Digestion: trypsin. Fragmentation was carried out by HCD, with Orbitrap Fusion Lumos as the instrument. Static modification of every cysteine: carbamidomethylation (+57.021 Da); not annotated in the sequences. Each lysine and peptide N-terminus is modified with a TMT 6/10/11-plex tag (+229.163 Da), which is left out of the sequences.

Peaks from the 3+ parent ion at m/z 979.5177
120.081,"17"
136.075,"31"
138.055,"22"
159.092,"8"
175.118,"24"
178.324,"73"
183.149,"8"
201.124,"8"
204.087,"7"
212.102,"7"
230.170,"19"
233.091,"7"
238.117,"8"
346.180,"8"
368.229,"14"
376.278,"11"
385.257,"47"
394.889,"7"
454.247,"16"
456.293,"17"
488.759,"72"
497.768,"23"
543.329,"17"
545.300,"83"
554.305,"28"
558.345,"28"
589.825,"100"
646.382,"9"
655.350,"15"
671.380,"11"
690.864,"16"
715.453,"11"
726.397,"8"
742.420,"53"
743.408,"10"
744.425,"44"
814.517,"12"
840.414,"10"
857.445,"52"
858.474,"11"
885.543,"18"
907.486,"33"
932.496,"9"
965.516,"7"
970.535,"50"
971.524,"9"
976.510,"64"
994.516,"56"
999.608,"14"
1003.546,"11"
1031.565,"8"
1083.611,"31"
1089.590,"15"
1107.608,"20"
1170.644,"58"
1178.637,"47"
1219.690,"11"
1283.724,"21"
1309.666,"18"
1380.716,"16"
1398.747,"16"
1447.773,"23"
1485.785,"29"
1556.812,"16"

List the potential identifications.
VAGTWYSLAMAASDISLLDAQSAPLR
Probability: 99%

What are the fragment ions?
Y immonium (136.075), W immonium (159.092), y1+ (175.118), internal SL (201.124), tag ion (230.170), y3-NH3+ (368.229), y3+ (385.257), y4+ (456.293), y5+ (543.329), b4+ (558.345), y6+ (671.380), y7+ (742.420), y14++ (743.408), b5+ (744.425), y8-NH3+ (840.414), y8+ (857.445), b6+ (907.486), y9+ (970.535), b7-H2O+ (976.510), b7+ (994.516), y10+ (1083.611), b8-H2O+ (1089.590), b8+ (1107.608), y11+ (1170.644), b9+ (1178.637), y12+ (1283.724), b10+ (1309.666), b11+ (1380.716), y13+ (1398.747), y14+ (1485.785), y15+ (1556.812)